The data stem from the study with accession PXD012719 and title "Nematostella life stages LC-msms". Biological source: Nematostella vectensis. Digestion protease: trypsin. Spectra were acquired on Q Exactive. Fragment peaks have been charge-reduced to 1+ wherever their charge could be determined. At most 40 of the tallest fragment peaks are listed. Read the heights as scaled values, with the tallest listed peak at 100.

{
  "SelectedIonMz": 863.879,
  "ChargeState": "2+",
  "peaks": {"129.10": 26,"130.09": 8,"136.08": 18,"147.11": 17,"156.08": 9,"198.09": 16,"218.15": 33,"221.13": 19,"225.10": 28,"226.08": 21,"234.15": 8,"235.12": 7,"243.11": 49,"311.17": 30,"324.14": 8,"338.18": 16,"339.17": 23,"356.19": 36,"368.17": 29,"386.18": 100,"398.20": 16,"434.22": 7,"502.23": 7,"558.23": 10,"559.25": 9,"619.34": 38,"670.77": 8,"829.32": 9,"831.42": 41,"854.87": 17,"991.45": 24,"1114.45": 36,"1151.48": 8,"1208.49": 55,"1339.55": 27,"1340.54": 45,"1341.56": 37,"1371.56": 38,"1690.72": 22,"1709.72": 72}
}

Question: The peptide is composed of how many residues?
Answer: 15 residues long.

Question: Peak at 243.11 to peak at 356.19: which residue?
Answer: The spacing of 113.08 matches leucine or isoleucine (L/I), whose residue mass is 113.08.

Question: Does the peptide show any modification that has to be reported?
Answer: Yes. Reportable: carbamidomethylation on C6 and carbamidomethylation on C7.

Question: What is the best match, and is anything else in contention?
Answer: QNIYGC[Carbamidomethyl]C[Carbamidomethyl]PDGKTDAK
How sure: secure
Alternative assignments: none in contention

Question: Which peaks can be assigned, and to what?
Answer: y1-H2O at 129.10; y1-NH3 at 130.09; Imm-Y at 136.08; y1 at 147.11; y2 at 218.15; b2-H2O at 225.10; b2-NH3 at 226.08; b2 at 243.11; b3-H2O at 338.18; b3-NH3 at 339.17; b3 at 356.19; int. PDGK at 398.20; y4 at 434.22; b4-NH3 at 502.23; b5-NH3 at 559.25; y6 at 619.34; y8 at 831.42; prec-H2O^2 at 854.87; y9 at 991.45; y10 at 1151.48; y11 at 1208.49; y12 at 1371.56

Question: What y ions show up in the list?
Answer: y1, y2, y4, y6, y8, y9, y10, y11 and y12.

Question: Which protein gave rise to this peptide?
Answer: ShKT domain-containing protein (NEMVEDRAFT_v1g214461, A7SMA6), residues 47 to 61.

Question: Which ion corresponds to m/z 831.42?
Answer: m/z 831.42 is y8: the last 8 residues (PDGKTDAK), charge 1+.

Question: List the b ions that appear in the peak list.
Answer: b2 and b3.